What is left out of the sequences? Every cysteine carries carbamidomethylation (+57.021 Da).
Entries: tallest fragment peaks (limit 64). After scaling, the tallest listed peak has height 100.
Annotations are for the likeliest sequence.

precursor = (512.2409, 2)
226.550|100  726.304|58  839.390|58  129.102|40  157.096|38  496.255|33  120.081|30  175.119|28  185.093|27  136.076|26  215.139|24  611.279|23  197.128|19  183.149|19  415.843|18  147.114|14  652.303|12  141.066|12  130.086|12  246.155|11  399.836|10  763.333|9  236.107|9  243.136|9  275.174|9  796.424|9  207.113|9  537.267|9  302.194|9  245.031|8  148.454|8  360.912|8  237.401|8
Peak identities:
| m/z | ion |
|---|---|
| 175.119 | y1 |
| 496.255 | y4 |
| 611.279 | y5 |
| 726.304 | y6 |
| 839.390 | y7 |
| 185.093 | b2 |
| 157.096 | a2 |
| 136.076 | Y immonium |
Candidate: SPLDDTGYR (prob. 0.99)
Chemical formula: C43H66N12O17
Error: +0.3 ppm
Intensity explained: 41%
Bond coverage: 5 of 8
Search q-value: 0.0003
Protein match: Protein kinase domain-containing protein (FOMPIDRAFT_1170595, S8DKX1)

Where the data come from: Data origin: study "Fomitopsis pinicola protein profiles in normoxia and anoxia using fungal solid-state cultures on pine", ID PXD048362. The sample originates from Fomitopsis pinicola. Digestion was done with trypsin. Note that the instrument was Orbitrap Exploris 480.